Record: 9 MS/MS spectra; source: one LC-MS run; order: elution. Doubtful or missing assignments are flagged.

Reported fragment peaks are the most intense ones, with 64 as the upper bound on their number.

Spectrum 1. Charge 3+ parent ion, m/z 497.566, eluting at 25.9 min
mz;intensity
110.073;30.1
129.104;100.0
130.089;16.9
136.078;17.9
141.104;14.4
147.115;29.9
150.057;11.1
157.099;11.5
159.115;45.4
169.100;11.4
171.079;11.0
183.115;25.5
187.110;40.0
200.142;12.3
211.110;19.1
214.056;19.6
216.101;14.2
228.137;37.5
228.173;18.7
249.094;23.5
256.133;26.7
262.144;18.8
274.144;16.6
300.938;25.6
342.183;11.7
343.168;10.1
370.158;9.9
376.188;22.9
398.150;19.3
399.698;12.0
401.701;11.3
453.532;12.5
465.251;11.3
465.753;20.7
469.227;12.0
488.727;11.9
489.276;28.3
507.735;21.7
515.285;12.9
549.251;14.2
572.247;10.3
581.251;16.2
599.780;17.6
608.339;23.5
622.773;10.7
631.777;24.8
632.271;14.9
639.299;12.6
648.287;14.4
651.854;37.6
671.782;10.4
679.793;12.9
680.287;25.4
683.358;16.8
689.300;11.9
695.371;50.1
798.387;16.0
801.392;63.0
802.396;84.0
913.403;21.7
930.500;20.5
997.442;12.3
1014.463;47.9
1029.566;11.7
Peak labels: y1+ at 147.12 | y2+ at 262.14 | y3+ at 376.19 | y4+ at 489.28 | y6+ at 683.36 | y6++ at 342.18 | y7+ at 798.39 | y7++ at 399.70 | y8+ at 913.40 | y9+ at 1014.46 | y9++ at 507.74 | y10++ at 581.25 | y11++ at 631.78 | b2+ at 228.14 | y1-H2O+ at 129.10 | y1-NH3+ at 130.09 | y9-NH3+ at 997.44 | y10-CH4SO++ at 549.25 | y10-H2O++ at 572.25 | y11-CH4SO++ at 599.78 | y11-H2O++ at 622.77 | y12-H2O++ at 679.79 | y12-NH3++ at 680.29 | b2-NH3+ at 211.11 | a2+ at 200.14 | LND internal at 343.17 | Imm-H at 110.07
Candidate: INTM(ox)TDDGHLNDK selected as M+1 (99%)
Modified residues: oxidation on M4
Elemental formula: C59H96N18O25S
Bonds covered: 10 of 12

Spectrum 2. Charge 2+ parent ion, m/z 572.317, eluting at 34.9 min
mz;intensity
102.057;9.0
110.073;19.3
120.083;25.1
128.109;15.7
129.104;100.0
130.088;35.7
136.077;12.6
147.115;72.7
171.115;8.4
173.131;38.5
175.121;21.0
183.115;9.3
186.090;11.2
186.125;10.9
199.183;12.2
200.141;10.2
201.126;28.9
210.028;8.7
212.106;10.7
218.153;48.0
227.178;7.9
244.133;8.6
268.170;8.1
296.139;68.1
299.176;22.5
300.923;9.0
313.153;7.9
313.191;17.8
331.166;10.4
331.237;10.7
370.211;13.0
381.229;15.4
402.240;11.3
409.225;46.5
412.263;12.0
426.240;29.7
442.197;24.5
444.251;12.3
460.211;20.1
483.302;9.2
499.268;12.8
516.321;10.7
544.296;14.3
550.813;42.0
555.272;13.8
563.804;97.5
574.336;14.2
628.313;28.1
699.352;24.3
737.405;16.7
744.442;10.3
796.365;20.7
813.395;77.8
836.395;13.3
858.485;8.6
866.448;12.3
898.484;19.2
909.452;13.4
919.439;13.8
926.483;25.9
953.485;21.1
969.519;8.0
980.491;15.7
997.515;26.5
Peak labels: y1+ at 147.12 | y2+ at 218.15 | y3+ at 331.24 | y5+ at 516.32 | b4+ at 499.27 | b5+ at 628.31 | b6+ at 699.35 | b7+ at 813.40 | b8+ at 926.48 | b9+ at 997.52 | y1-H2O+ at 129.10 | y1-NH3+ at 130.09 | y2-H2O+ at 200.14 | y2-NH3+ at 201.13 | b7-NH3+ at 796.37 | b8-NH3+ at 909.45 | b9-NH3+ at 980.49 | a8+ at 898.48 | a9+ at 969.52 | p-NH3++ at 563.80 | ANL internal at 299.18 | ANLA internal at 370.21 | Imm-E at 102.06
Candidate: (carb)-RAEVEANLAK (70%)

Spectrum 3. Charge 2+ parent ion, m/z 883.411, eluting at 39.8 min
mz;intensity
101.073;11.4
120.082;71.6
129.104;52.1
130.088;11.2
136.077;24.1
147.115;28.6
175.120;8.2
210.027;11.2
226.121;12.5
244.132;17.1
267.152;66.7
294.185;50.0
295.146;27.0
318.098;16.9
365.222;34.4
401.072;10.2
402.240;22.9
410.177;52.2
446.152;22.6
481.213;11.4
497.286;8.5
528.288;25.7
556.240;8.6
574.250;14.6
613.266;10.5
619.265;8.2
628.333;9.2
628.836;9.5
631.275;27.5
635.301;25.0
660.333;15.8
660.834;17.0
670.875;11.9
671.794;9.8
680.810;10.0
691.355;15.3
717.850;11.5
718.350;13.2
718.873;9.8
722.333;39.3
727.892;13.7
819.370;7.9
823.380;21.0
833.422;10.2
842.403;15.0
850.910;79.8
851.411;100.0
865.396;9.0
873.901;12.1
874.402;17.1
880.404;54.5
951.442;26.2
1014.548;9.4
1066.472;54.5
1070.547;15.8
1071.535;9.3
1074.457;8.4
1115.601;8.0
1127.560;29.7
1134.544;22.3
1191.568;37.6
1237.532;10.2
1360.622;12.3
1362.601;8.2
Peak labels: y1+ at 147.12 | y2+ at 294.19 | y3+ at 365.22 | y4+ at 528.29 | y5+ at 691.36 | y7+ at 833.42 | y10+ at 1134.54 | y11+ at 1191.57 | y12++ at 660.33 | y13++ at 717.85 | b5+ at 446.15 | b6+ at 574.25 | b7+ at 631.28 | b12+ at 1074.46 | b13+ at 1237.53 | b13++ at 619.27 | y1-H2O+ at 129.10 | y1-NH3+ at 130.09 | y10-CH4SO+ at 1070.55 | y11-CH4SO+ at 1127.56 | y12-CH4SO++ at 628.33 | b6-H2O+ at 556.24 | b7-H2O+ at 613.27 | a2+ at 101.07 | p-CH4SO++ at 850.91 | p-H2O++ at 873.90 | p-NH3++ at 874.40 | SDD internal at 318.10 | Imm-F at 120.08 | Imm-Y at 136.08 | y12-CH4SO++ M+1 at 628.84 | y12++ M+1 at 660.83 | y13++ M+1 at 718.35 | p-CH4SO++ M+1 at 851.41
Candidate: GASDDKGPGM(ox)AAYYAFK selected as M+1 (85%) or GASDDKGP(ox)GMAAYYAFK selected as M+1 (15%)
Modified residues: oxidation on M10
Elemental formula: C78H113N19O26S
Bonds covered: 10 of 16

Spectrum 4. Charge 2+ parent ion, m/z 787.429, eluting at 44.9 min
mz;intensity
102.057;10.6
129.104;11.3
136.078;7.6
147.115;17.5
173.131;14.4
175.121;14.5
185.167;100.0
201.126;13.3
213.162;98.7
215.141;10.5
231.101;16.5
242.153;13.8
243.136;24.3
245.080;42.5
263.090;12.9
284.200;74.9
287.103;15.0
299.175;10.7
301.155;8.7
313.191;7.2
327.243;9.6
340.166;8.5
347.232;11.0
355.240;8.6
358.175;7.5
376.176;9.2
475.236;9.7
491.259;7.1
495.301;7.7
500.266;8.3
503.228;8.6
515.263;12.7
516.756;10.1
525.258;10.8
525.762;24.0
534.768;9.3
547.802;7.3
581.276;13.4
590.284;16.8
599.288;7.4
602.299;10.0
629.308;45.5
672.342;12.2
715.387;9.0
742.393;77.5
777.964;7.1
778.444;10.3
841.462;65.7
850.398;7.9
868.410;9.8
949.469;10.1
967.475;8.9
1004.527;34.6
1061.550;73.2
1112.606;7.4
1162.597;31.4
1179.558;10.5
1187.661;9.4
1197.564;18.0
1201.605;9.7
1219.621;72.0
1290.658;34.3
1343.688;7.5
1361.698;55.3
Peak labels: y1+ at 175.12 | y5+ at 515.26 | y6+ at 629.31 | y7+ at 742.39 | y8+ at 841.46 | y9+ at 1004.53 | y10+ at 1061.55 | y11+ at 1162.60 | y12+ at 1219.62 | y13+ at 1290.66 | y14+ at 1361.70 | b2+ at 213.16 | b3+ at 284.20 | b4+ at 355.24 | y12-H2O+ at 1201.61 | y14-H2O+ at 1343.69 | y14-H2O++ at 672.34 | b6-H2O+ at 495.30 | b8-H2O+ at 715.39 | a2+ at 185.17 | a4+ at 327.24 | VAA internal at 242.15 | NDG internal at 287.10 | VAAG internal at 299.18 | AAGT internal at 301.16 | Imm-Y at 136.08
Candidate: IVAAGTGYVLNDGS(-h2o)VR (45%) or IVAAGTGYVLND(-h2o)GSVR (45%)

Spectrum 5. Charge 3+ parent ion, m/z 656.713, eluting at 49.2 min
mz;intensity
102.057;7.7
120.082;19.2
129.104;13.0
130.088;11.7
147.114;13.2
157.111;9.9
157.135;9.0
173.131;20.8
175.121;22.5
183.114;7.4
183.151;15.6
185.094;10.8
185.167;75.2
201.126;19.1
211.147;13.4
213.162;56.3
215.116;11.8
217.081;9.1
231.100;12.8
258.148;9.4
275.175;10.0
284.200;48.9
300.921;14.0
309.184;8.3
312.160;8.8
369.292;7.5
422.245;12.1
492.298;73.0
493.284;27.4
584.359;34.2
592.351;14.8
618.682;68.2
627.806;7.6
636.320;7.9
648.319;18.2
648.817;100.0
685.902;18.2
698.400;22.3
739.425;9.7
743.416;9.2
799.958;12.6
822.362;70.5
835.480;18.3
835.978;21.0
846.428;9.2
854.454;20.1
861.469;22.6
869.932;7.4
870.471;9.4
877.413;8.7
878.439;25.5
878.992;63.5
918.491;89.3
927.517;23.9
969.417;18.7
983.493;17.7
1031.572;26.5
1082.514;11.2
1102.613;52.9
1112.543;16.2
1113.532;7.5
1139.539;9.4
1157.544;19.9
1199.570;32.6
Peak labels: y1+ at 147.11 | y11++ at 685.90 | y12++ at 743.42 | y13++ at 799.96 | y14++ at 835.48 | y15++ at 878.99 | y16++ at 927.52 | y16+++ at 618.68 | b2+ at 211.15 | y1-H2O+ at 129.10 | y1-NH3+ at 130.09 | y2-H2O+ at 258.15 | a2+ at 183.15 | Imm-E at 102.06 | Imm-F at 120.08 | y14++ M+1 at 835.98
Candidate: LPSALDNRPLKLPEFEK selected as M+1 (90%)
Modified residues: none
Elemental formula: C90H147N23O26
Bonds covered: 7 of 16

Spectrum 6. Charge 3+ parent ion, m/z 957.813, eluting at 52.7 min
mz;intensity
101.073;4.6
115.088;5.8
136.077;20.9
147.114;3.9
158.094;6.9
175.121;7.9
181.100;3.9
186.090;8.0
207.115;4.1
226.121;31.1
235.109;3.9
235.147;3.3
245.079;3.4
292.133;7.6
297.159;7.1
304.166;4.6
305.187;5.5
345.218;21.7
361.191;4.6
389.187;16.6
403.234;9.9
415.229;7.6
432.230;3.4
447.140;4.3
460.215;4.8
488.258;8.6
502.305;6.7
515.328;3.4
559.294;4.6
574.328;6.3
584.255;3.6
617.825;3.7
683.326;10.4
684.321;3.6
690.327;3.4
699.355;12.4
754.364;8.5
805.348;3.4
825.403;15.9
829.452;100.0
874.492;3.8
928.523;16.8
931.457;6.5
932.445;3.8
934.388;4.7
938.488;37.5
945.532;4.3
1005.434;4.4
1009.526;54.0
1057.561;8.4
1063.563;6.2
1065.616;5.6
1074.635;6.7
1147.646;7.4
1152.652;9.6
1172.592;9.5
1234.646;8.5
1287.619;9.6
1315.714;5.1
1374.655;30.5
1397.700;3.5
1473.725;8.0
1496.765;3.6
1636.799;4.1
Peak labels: y1+ at 175.12 | y2+ at 304.17 | y3+ at 403.23 | y4+ at 502.31 | y7+ at 829.45 | y7++ at 415.23 | y8+ at 928.52 | y9+ at 1057.56 | y10+ at 1172.59 | y11+ at 1287.62 | y12+ at 1374.66 | y13+ at 1473.73 | y14+ at 1636.80 | y16++ at 931.46 | b5+ at 584.26 | b6+ at 683.33 | b7+ at 754.36 | b8+ at 825.40 | b9+ at 938.49 | b10+ at 1009.53 | b12+ at 1234.65 | b12++ at 617.83 | b13+ at 1397.70 | b13++ at 699.36 | b14+ at 1496.77 | y1-NH3+ at 158.09 | b9-CH4SO+ at 874.49 | b10-CH4SO+ at 945.53 | PQ internal at 226.12 | DE internal at 245.08 | QY internal at 292.13 | APQ internal at 297.16 | PQY internal at 389.19 | SDDE internal at 447.14 | PQYV internal at 488.26 | Imm-Q at 101.07 | Imm-Y at 136.08
Candidate: DIAM(ox)HVAAIAPQYVSDDEVPTEVVER selected as M+1 (98%)
Modified residues: oxidation on M4
Elemental formula: C124H196N32O44S
Bonds covered: 18 of 25
Protein's organism: Leuconostoc gasicomitatum

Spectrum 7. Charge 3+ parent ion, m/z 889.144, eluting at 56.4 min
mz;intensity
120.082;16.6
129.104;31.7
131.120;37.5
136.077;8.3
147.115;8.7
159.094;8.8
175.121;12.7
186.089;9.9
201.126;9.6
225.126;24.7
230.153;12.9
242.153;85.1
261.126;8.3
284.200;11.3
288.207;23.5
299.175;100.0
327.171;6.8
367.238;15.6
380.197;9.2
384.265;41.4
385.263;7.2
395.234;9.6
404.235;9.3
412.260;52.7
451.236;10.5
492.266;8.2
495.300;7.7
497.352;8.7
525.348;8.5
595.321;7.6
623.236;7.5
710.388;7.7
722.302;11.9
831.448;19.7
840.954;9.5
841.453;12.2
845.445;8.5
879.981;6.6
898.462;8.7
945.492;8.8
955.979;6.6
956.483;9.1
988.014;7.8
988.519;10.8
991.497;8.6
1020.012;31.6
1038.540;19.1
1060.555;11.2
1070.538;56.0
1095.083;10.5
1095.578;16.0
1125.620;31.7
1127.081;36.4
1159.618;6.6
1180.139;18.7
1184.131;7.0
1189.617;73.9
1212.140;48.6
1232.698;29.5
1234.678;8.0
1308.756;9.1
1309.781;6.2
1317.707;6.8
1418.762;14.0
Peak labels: y1+ at 175.12 | y4+ at 492.27 | y7+ at 831.45 | y8+ at 945.49 | y10+ at 1189.62 | y11+ at 1317.71 | y12+ at 1418.76 | y14++ at 840.95 | y15++ at 898.46 | y16++ at 955.98 | y17++ at 991.50 | y18++ at 1020.01 | y19++ at 1070.54 | y20++ at 1127.08 | y22++ at 1212.14 | b2+ at 242.15 | b3+ at 299.18 | b4+ at 412.26 | b5+ at 525.35 | y10-CH4SO+ at 1125.62 | y18-CH4SO++ at 988.01 | y19-CH4SO++ at 1038.54 | y20-CH4SO++ at 1095.08 | y22-CH4SO++ at 1180.14 | b2-NH3+ at 225.13 | b4-NH3+ at 395.23 | a4+ at 384.27 | a5+ at 497.35 | QG internal at 186.09 | VT internal at 201.13 | TK internal at 230.15 | GLI internal at 284.20 | Imm-F at 120.08 | Imm-Y at 136.08 | y14++ M+1 at 841.45 | y16++ M+1 at 956.48 | y18-CH4SO++ M+1 at 988.52 | y20-CH4SO++ M+1 at 1095.58
Candidate: IQGLITGADDYVTKPFNPLEVM(ox)AR selected as M+1 (99%)
Modified residues: oxidation on M22
Elemental formula: C119H190N30O37S
Bonds covered: 16 of 23

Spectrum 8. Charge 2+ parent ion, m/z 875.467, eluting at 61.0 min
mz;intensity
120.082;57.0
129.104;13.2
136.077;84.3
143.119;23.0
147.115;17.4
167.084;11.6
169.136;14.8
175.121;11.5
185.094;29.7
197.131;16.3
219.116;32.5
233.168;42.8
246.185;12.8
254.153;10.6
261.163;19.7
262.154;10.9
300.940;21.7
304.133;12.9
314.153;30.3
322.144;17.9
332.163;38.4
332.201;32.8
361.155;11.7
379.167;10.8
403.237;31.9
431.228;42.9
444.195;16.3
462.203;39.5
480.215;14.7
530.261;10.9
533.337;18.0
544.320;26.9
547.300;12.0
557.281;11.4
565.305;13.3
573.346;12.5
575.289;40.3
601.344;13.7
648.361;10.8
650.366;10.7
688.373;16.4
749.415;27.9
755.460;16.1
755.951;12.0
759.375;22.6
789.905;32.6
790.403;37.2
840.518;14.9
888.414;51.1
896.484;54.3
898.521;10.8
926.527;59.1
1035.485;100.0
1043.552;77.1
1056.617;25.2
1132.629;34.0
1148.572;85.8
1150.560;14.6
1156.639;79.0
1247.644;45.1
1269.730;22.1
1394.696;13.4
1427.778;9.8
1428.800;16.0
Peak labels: y1+ at 147.12 | y2+ at 246.19 | y5+ at 533.34 | y6+ at 648.36 | y7+ at 749.42 | y8+ at 896.48 | y9+ at 1043.55 | y10+ at 1156.64 | y11+ at 1269.73 | b3+ at 322.14 | b4+ at 379.17 | b5+ at 480.22 | y1-H2O+ at 129.10 | b3-H2O+ at 304.13 | b4-H2O+ at 361.16 | b5-H2O+ at 462.20 | b6-H2O+ at 575.29 | b7-H2O+ at 688.37 | Imm-F at 120.08 | Imm-Y at 136.08
Candidate: TGYGTILFFTDTSVVK selected as M+1 (99%)
Modified residues: none
Elemental formula: C82H125N17O25
Bonds covered: 11 of 15

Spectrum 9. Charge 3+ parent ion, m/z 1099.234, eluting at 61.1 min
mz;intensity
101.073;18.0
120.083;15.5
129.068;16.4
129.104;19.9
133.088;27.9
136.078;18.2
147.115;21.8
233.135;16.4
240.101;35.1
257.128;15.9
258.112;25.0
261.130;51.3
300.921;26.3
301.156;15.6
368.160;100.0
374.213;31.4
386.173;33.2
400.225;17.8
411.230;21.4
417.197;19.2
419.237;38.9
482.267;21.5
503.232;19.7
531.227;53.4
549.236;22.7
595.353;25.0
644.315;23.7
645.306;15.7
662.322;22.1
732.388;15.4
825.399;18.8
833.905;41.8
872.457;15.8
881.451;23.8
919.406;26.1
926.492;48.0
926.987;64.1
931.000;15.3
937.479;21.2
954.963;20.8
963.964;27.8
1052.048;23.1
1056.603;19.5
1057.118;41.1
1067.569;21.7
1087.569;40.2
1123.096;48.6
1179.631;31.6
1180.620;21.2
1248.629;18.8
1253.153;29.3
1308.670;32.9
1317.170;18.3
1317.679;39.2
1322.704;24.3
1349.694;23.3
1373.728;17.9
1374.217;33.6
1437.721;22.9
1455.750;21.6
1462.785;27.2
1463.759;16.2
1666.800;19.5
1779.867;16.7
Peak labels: y1+ at 147.12 | y3+ at 411.23 | y4+ at 482.27 | y5+ at 595.35 | y11+ at 1248.63 | y12+ at 1349.69 | y13+ at 1462.79 | y17++ at 931.00 | y19++ at 1052.05 | y20++ at 1087.57 | y21++ at 1123.10 | y22++ at 1179.63 | y23++ at 1253.15 | y24++ at 1317.17 | y25++ at 1373.73 | b2+ at 258.11 | b3+ at 386.17 | b4+ at 549.24 | b5+ at 662.32 | y1-H2O+ at 129.10 | y16-H2O++ at 872.46 | y24-NH3++ at 1308.67 | b2-H2O+ at 240.10 | b3-H2O+ at 368.16 | b4-H2O+ at 531.23 | b5-H2O+ at 644.32 | b5-NH3+ at 645.31 | b7-H2O+ at 919.41 | M(ox)L-CO internal at 233.14 | QQ internal at 257.13 | M(ox)L internal at 261.13 | Imm-Q at 101.07 | Imm-Y at 136.08 | y24++ M+1 at 1317.68
Candidate: EQQYLQM(ox)LAANQVEGIITSSHNLDIATYK selected as M+1 (98%)
Modified residues: oxidation on M7
Elemental formula: C143H228N38O49S
Bonds covered: 17 of 28

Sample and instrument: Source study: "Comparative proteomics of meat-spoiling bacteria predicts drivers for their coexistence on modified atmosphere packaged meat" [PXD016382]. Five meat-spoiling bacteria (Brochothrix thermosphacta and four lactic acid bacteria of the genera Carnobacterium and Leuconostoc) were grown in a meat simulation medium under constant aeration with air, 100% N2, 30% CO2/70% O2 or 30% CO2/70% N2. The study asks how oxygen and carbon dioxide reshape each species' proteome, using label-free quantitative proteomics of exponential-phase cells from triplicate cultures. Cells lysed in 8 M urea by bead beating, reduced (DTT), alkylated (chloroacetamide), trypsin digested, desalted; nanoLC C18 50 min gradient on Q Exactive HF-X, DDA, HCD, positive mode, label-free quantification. Sample details: material: bacterial cells; medium: meat simulation medium; time: exponential growth phase. Proteolysis was carried out with trypsin. Acquisition: HCD on Q Exactive HF-X.